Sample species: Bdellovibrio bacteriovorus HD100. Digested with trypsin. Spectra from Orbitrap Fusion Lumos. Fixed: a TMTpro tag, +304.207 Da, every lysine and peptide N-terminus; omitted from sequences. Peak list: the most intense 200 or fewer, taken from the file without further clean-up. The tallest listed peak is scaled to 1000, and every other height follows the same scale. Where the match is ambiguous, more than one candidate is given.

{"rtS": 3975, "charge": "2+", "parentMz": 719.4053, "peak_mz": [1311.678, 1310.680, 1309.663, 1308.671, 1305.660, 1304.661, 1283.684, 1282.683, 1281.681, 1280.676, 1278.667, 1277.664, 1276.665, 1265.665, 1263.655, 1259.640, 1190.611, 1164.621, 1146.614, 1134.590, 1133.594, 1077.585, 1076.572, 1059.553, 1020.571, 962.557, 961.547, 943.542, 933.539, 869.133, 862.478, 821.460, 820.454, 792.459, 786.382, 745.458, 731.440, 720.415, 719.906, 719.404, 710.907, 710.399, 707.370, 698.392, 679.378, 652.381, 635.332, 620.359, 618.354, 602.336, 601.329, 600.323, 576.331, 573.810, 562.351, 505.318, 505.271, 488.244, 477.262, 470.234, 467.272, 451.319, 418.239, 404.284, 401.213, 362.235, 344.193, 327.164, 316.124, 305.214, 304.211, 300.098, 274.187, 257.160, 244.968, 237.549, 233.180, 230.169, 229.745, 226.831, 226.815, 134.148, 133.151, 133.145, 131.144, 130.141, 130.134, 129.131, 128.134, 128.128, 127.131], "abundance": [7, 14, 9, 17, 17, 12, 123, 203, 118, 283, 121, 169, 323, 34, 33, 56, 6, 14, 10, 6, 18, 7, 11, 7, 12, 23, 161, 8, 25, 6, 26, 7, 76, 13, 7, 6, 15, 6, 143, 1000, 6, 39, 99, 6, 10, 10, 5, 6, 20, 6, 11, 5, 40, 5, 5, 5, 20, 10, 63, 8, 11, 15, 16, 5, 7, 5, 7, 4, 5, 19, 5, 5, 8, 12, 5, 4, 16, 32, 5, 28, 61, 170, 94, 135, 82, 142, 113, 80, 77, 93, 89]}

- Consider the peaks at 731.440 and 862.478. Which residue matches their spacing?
  The observed gap, 131.038, agrees with the residue mass of methionine (M), 131.040.

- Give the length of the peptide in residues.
  11 residues.

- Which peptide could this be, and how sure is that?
  1) GDVMILSGSVR	99%

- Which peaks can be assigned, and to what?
  274.187: y2+
418.239: y4+
505.271: y5+
618.354: y6+
731.440: y7+
862.478: y8+
961.547: y9+
1076.572: y10+
362.235: b1+
477.262: b2+
576.331: b3+
707.370: b4+
820.454: b5+
933.539: b6+
1020.571: b7+
1164.621: b9+
257.160: y2-NH3+
344.193: y3-NH3+
401.213: y4-NH3+
488.244: y5-NH3+
601.329: y6-NH3+
943.542: y9-H2O+
1059.553: y10-NH3+
1146.614: b9-H2O+
679.378: a4+
792.459: a5+
710.399: prec-H2O++
719.404: prec++
305.214: whole tag
127.131: reporter
128.128: reporter
128.134: reporter
129.131: reporter
130.134: reporter
130.141: reporter
131.144: reporter
133.145: reporter
133.151: reporter
134.148: reporter
602.336: y6-NH3+ iso1
710.907: prec-H2O++ iso1
719.906: prec++ iso1
821.460: b5+ iso1
962.557: y9+ iso1
1077.585: y10+ iso1

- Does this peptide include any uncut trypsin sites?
  Zero.

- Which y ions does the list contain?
  y2, y4, y5, y6, y7, y8, y9 and y10.

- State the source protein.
  Endonuclease MutS2 (mutS, Q6MNH7), residues 650 to 660.

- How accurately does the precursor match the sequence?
  theoretical_mz=719.4064; error=-1.5 ppm.